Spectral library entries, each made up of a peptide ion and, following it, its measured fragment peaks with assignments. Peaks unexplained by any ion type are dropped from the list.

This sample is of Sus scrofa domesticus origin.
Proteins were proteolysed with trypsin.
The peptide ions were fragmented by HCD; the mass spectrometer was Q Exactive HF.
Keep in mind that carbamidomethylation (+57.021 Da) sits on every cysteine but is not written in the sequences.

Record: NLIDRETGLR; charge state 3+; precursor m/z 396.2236
84.045: 3 (E-H2O immonium)
86.097: 100 (L/I immonium)
87.056: 11 (a1+)
88.040: 11 (D immonium)
102.055: 3 (E immonium)
112.087: 4 (R-NH3 immonium)
158.093: 8 (y1-NH3+)
175.119: 26 (y1+)
200.140: 57 (a2+)
211.108: 4 (b2-NH3+)
228.134: 6 (b2+)
288.204: 2 (y2+)
345.227: 14 (y3+)
357.208: 2 (y6-H2O++)
357.702: 4 (y6-NH3++)
366.212: 39 (y6++)
414.719: 6 (y7-H2O++)
415.215: 6 (y7-NH3++)
423.726: 71 (y7++)
446.271: 11 (y4+)
471.264: 4 (y8-H2O++)
480.267: 90 (y8++)
536.809: 13 (y9++)
557.303: 2 (y5-H2O+)
575.315: 7 (y5+)
829.415: 8 (y7-NH3+)
Estimated confidence: 99%

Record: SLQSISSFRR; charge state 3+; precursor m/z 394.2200
84.045: 10 (Q-NH3 immonium)
86.097: 40 (L/I immonium)
101.071: 14 (Q immonium)
112.087: 5 (R-NH3 immonium)
120.081: 2 (F immonium)
173.129: 100 (a2+)
175.119: 18 (y1+)
188.104: 2 (QS-CO internal)
198.087: 5 (QS-H2O internal)
201.124: 11 (b2+)
216.098: 3 (QS internal)
311.173: 2 (b3-H2O+)
312.155: 1 (b3-NH3+)
326.680: 7 (y5++)
329.182: 1 (b3+)
383.221: 5 (y6++)
417.732: 2 (y7-H2O++)
426.738: 21 (y7++)
461.265: 2 (y3-NH3+)
478.239: 1 (SSFR internal)
481.762: 10 (y8-H2O++)
482.257: 26 (y8-NH3++)
490.768: 28 (y8++)
547.306: 2 (y9++)
548.297: 4 (y4-NH3+)
565.315: 1 (y4+)
635.328: 11 (y5-NH3+)
652.351: 4 (y5+)
748.414: 2 (y6-NH3+)
765.430: 1 (y6+)
835.438: 1 (y7-NH3+)
Estimated confidence: 99%

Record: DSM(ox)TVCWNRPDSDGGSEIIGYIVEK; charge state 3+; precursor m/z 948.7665
201.124: 16 (TV internal)
229.118: 15 (VE internal)
258.145: 34 (y2-H2O+)
276.156: 33 (y2+)
332.092: 28 (b3-H2O+)
334.176: 30 (IGY internal)
350.102: 37 (b3+)
375.224: 56 (y3+)
433.139: 95 (b4-H2O+)
451.149: 33 (b4+)
488.308: 43 (y4+)
532.204: 40 (b5-H2O+)
617.266: 15 (CWNR internal)
651.372: 19 (y5+)
708.393: 95 (y6+)
821.478: 65 (y7+)
934.563: 35 (y8+)
974.978: 24 (y18++)
975.488: 39 (y18++ M+1)
1063.598: 16 (y9+)
1068.025: 24 (y19++)
1139.532: 20 (y20-NH3++)
1148.035: 100 (y20++)
1166.477: 22 (b9+)
1197.582: 25 (y21++)
1248.109: 23 (y22++)
1248.601: 47 (y22++ M+1)
1264.677: 37 (y12+)
1361.520: 18 (b11-NH3+)
1466.735: 22 (y14+)
Estimated confidence: 99%

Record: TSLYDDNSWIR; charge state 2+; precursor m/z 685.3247
136.076: 53 (Y immonium)
159.092: 6 (W immonium)
161.092: 44 (a2+)
171.077: 22 (b2-H2O+)
173.129: 17 (SL-CO internal)
175.119: 38 (y1+)
189.087: 48 (b2+)
201.123: 11 (SL internal)
249.160: 25 (LY-CO internal)
277.155: 6 (LY internal)
279.098: 9 (YD internal)
284.161: 55 (b3-H2O+)
288.203: 8 (y2+)
302.171: 9 (b3+)
474.281: 7 (y3+)
561.316: 13 (y4+)
675.359: 41 (y5+)
790.383: 42 (y6+)
905.411: 100 (y7+)
1051.446: 7 (y8-NH3+)
1068.475: 98 (y8+)
1181.561: 25 (y9+)
Estimated confidence: 99%